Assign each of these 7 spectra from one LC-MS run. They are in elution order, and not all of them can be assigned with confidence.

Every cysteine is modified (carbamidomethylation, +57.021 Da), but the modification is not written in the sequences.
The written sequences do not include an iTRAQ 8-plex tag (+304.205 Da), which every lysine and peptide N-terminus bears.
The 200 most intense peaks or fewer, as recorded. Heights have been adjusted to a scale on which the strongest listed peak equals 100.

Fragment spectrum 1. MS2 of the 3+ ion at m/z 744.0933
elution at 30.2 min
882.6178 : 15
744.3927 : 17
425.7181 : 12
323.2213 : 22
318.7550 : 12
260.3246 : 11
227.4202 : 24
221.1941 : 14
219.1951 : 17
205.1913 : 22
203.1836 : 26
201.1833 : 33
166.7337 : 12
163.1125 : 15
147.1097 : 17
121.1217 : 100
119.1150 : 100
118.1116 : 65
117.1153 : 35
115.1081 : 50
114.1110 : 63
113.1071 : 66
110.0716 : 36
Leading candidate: no confident match

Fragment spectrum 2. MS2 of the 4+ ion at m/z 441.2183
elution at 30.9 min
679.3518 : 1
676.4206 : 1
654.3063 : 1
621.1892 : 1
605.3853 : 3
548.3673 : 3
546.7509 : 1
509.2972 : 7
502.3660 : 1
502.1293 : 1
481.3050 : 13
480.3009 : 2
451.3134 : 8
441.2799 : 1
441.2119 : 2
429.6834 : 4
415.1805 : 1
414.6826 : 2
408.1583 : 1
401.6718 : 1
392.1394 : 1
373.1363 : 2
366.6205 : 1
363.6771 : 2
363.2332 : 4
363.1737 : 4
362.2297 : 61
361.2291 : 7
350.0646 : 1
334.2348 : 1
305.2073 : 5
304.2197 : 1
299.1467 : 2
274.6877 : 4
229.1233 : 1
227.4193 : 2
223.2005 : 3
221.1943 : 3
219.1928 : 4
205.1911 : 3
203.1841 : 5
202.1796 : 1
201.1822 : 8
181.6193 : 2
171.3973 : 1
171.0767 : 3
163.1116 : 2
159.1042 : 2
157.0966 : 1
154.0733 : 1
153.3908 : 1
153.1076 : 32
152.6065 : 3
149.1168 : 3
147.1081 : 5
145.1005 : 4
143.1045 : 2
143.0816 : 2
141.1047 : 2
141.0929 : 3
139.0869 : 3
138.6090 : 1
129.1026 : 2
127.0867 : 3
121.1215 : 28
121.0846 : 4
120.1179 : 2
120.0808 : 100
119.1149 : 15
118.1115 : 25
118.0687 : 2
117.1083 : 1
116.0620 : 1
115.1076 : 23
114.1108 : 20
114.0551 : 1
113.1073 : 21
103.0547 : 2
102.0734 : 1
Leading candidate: not identified

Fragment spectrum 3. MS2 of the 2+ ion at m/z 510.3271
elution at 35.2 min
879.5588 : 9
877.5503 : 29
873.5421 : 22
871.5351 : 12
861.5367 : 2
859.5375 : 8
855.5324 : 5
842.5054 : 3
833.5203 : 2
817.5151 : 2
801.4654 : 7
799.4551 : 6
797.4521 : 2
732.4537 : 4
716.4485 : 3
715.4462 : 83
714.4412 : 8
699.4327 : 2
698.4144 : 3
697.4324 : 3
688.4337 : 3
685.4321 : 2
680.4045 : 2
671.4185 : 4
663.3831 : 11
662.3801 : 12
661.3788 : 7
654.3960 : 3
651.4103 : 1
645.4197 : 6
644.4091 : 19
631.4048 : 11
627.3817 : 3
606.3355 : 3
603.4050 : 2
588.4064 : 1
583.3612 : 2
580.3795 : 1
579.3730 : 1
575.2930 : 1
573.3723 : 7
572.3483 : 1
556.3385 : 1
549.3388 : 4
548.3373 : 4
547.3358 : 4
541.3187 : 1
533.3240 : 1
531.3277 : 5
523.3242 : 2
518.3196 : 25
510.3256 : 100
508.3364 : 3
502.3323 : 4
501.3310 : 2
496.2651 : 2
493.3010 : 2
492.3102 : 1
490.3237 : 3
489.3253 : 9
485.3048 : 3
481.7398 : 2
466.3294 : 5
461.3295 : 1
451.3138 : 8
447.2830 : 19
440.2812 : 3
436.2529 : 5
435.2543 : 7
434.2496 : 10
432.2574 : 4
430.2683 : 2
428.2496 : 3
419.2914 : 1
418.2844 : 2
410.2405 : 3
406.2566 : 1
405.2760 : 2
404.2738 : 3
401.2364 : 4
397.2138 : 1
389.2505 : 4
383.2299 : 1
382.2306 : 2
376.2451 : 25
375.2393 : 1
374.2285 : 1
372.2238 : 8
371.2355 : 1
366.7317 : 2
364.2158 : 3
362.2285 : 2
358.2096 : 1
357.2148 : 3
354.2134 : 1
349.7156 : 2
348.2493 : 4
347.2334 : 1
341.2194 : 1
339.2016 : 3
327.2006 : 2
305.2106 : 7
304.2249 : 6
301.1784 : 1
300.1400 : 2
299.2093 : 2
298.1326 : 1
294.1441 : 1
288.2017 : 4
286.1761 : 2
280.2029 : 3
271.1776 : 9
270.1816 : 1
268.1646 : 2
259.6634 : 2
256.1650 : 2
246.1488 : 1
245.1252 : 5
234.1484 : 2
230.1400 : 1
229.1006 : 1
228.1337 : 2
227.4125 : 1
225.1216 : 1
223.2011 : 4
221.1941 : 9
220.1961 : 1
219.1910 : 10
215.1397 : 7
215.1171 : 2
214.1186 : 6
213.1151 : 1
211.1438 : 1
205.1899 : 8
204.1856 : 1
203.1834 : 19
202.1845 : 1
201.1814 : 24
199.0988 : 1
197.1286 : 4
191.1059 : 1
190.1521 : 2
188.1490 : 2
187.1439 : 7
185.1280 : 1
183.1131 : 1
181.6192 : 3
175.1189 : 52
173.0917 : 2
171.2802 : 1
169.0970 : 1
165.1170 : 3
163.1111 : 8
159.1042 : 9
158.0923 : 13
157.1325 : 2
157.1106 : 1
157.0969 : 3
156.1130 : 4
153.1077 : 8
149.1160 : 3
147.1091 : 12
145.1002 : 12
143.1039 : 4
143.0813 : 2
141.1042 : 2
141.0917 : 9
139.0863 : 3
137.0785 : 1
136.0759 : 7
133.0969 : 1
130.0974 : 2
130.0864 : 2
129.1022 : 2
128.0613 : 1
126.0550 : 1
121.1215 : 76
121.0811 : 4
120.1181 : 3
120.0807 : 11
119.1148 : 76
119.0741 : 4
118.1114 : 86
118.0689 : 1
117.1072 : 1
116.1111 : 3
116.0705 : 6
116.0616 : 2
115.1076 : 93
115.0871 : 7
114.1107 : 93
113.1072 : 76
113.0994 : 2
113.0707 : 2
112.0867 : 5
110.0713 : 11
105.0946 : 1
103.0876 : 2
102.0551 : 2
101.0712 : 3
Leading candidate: AAALTLR
Posterior probability: 0.85
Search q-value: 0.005; Protein match: Synemin (SYNM, A0A452EWP1)
Peak annotations:
- 175.1189: y1+
- 288.2017: y2+
- 389.2505: y3+
- 502.3323: y4+
- 573.3723: y5+
- 644.4091: y6+
- 376.2451: b1+
- 447.2830: b2+
- 518.3196: b3+
- 631.4048: b4+
- 732.4537: b5+
- 158.0923: y1-NH3+
- 271.1776: y2-NH3+
- 371.2355: y3-H2O+
- 372.2238: y3-NH3+
- 485.3048: y4-NH3+
- 556.3385: y5-NH3+
- 627.3817: y6-NH3+
- 714.4412: b5-H2O+
- 348.2493: a1+
- 501.3310: precursor-H2O++
- 510.3256: precursor++
- 256.1650: int. AAL
- 268.1646: int. ALT-H2O
- 286.1761: int. ALT
- 357.2148: int. AALT
- 112.0867: imm(R-NH3)
- 305.2106: intact tag
- 113.1072: reporter
- 114.1107: reporter
- 115.1076: reporter
- 116.1111: reporter
- 117.1072: reporter
- 118.1114: reporter
- 119.1148: reporter
- 120.1181: reporter
- 121.1215: reporter

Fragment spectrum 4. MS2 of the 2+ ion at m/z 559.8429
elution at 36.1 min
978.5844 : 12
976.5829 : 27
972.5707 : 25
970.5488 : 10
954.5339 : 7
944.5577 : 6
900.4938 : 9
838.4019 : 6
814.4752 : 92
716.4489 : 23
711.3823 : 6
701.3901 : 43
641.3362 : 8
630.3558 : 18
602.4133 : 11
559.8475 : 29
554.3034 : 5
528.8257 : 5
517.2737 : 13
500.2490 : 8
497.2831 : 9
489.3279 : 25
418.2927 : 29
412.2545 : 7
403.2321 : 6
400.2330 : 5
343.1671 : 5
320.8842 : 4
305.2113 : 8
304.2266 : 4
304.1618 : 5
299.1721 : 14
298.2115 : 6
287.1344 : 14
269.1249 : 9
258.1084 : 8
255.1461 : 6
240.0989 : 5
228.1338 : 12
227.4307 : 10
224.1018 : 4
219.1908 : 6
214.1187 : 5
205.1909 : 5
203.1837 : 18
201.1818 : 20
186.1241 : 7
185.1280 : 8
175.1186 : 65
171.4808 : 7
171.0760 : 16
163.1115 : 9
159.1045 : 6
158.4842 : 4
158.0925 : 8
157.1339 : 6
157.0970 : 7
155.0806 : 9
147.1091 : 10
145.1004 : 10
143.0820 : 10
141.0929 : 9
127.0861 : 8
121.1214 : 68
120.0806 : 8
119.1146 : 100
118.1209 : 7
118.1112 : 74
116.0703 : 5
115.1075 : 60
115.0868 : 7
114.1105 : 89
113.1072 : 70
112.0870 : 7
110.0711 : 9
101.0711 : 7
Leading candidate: LALNVER
Posterior probability: 0.90
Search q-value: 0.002; Protein match: SPRY domain-containing protein 4 (SPRYD4, A0A452FHH4)
Peak annotations:
- 175.1186: y1+
- 304.1618: y2+
- 403.2321: y3+
- 517.2737: y4+
- 630.3558: y5+
- 701.3901: y6+
- 418.2927: b1+
- 489.3279: b2+
- 602.4133: b3+
- 716.4489: b4+
- 944.5577: b6+
- 158.0925: y1-NH3+
- 287.1344: y2-NH3+
- 500.2490: y4-NH3+
- 299.1721: int. ALN
- 112.0870: imm(R-NH3)
- 305.2113: intact tag
- 113.1072: reporter
- 114.1105: reporter
- 115.1075: reporter
- 118.1112: reporter
- 118.1209: reporter
- 119.1146: reporter
- 121.1214: reporter

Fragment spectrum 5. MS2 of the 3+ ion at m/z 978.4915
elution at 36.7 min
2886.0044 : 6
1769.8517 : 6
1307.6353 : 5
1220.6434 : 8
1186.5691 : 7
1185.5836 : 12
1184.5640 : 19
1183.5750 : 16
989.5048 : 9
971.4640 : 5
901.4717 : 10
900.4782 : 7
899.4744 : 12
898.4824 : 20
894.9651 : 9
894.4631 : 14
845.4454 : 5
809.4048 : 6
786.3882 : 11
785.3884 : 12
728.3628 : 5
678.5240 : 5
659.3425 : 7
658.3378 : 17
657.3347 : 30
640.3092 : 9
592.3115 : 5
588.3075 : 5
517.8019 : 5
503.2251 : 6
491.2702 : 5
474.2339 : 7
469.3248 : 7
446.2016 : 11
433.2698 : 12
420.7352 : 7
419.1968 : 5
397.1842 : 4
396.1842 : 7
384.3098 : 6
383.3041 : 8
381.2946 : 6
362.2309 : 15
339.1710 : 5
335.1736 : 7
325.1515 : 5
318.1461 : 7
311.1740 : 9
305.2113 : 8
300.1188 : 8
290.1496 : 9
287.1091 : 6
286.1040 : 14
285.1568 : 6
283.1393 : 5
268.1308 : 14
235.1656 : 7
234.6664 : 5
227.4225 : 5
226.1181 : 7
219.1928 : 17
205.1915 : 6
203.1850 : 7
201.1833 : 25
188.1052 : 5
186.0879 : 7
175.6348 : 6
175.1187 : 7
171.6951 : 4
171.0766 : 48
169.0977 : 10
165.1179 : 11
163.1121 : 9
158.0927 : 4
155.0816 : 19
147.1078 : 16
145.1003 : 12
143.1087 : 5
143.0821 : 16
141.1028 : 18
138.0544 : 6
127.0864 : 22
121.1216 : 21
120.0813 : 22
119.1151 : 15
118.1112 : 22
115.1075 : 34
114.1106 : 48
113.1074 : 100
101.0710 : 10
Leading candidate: unassigned

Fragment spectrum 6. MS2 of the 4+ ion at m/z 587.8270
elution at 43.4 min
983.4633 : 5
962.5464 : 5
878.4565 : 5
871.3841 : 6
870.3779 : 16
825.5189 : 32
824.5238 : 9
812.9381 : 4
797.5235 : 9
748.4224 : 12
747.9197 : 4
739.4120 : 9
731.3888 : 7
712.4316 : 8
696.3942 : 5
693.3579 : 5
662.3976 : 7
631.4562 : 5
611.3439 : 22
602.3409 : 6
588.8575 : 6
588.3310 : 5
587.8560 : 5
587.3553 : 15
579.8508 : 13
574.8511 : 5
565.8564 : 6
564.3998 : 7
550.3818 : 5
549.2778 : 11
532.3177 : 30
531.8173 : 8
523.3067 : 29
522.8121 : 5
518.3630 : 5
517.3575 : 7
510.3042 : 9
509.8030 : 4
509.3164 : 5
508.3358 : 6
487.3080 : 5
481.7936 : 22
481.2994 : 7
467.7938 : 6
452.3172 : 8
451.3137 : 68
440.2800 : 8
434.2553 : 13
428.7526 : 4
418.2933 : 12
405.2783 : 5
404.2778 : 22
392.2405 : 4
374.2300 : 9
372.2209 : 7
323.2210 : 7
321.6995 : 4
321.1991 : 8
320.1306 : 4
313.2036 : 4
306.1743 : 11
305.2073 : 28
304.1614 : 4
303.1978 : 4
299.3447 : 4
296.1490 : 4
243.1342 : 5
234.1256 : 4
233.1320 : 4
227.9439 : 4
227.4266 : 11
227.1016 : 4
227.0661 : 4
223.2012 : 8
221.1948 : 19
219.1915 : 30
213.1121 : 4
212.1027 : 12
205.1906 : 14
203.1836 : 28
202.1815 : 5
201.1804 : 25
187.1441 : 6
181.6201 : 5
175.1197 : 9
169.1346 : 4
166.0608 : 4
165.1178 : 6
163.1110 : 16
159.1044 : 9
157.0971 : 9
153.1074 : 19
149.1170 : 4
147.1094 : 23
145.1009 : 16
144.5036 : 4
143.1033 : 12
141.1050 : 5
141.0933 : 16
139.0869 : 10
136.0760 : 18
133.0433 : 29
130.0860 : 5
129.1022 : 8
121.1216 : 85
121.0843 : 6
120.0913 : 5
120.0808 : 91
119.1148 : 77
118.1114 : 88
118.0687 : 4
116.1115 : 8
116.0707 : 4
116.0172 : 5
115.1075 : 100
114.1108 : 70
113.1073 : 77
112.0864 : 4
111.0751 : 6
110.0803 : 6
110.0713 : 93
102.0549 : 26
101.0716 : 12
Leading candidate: unassigned

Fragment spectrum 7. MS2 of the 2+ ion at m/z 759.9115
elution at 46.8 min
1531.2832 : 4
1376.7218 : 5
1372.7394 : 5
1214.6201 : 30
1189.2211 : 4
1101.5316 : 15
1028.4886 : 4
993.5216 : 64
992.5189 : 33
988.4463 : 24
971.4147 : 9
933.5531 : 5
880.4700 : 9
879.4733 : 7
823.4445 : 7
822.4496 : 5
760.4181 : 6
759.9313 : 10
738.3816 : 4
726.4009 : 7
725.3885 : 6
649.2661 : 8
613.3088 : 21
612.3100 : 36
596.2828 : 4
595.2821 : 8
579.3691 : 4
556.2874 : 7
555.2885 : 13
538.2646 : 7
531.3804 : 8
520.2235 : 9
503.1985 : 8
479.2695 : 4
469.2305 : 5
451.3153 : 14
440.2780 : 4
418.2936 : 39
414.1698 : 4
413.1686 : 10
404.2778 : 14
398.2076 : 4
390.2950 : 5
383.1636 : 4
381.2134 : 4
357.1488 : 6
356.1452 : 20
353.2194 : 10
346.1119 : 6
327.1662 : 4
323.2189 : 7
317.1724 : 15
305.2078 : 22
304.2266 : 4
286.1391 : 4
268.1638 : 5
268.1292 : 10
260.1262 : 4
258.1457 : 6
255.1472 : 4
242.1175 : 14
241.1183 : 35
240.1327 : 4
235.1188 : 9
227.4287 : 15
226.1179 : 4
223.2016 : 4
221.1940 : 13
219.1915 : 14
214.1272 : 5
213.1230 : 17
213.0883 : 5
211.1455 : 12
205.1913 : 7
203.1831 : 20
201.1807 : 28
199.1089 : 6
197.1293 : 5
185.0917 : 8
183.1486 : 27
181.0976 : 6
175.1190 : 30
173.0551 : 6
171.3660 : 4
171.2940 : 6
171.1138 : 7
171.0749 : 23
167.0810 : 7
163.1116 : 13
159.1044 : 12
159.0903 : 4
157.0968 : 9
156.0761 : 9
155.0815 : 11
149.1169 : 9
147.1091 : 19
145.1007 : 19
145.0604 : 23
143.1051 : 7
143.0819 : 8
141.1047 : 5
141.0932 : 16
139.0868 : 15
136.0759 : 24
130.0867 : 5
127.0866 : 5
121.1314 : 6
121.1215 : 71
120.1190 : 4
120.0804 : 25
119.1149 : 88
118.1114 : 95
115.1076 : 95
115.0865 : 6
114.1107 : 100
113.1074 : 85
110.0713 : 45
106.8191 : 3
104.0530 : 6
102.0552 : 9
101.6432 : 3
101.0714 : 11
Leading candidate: unassigned

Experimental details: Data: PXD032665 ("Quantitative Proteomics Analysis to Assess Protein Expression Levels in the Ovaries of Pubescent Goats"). Origin (species): Capra hircus. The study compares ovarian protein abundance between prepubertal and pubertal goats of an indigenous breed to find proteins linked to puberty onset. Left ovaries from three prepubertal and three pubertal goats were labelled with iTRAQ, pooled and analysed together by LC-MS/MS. Recorded for this sample: strain: Anhui white goat; material: ovary; itraq mix: prepubertal and pubertal ovaries. Proteins were cut into peptides with trypsin. Measurements were performed with Q Exactive HF as the instrument.